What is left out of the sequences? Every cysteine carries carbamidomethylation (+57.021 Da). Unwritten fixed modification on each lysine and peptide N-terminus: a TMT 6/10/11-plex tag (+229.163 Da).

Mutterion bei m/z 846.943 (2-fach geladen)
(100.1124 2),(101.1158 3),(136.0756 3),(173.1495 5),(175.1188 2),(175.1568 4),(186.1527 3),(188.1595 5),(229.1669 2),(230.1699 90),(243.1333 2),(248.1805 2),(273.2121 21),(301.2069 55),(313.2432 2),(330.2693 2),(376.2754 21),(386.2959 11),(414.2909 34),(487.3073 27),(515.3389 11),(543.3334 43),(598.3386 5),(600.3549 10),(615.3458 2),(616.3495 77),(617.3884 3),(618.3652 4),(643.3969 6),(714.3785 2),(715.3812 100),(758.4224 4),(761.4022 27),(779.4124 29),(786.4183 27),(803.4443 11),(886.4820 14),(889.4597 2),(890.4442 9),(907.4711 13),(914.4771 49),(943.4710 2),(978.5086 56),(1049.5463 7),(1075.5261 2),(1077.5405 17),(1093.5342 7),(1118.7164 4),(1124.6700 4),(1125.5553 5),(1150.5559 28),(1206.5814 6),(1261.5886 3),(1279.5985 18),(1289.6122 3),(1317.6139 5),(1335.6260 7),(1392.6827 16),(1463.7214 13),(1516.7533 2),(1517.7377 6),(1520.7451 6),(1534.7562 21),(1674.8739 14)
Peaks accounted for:
| m/z | ion |
|---|---|
| 376.2754 | y1 +K |
| 487.3073 | y2 +E(-18.01) |
| 616.3495 | y3 +E |
| 779.4124 | y4 +Y |
| 907.4711 | y5 +Q |
| 978.5086 | y6 +A |
| 1093.5342 | y7 +D |
| 1150.5559 | y8 +G |
| 1279.5985 | y9 +E |
| 1392.6827 | y10 +L |
| 301.2069 | b1 +A |
| 414.2909 | b2 +L |
| 543.3334 | b3 +E |
| 600.3549 | b4 +G |
| 715.3812 | b5 +D |
| 786.4183 | b6 +A |
| 914.4771 | b7 +Q |
| 1077.5405 | b8 +Y |
| 1206.5814 | b9 +E |
| 1317.6139 | b10 +E(-18.01) |
| 598.3386 | y3-H2O |
| 761.4022 | y4-H2O |
| 889.4597 | y5-H2O |
| 890.4442 | y5-NH3 |
| 1075.5261 | y7-H2O |
| 1261.5886 | y9-H2O |
| 273.2121 | a1 |
| 386.2959 | a2 |
| 515.3389 | a3 |
| 758.4224 | a6 |
| 886.4820 | a7 |
| 1049.5463 | a8 |
| 1289.6122 | a10 |
| 243.1333 | int(LE) |
| 136.0756 | imm. Y |
| 230.1699 | whole tag |
Sequence: ALEGDAQYEE(-18.01)K
Posterior probability: 0.90
Mods: dehydration on E10 | Elemental formula: C69[13C]8H119N15[15N]2O25 | Intensity explained: 86% | Bond coverage: 10 of 10 | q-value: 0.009 | Measured neutral mass: 1691.871 Da

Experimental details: The material is from Staphylococcus aureus. Conditions of this sample: tmt mix: ticagrelor doses and temperatures (2D thermal proteome profiling). The protein sample was treated with trypsin for digestion. MS instrument: Q Exactive.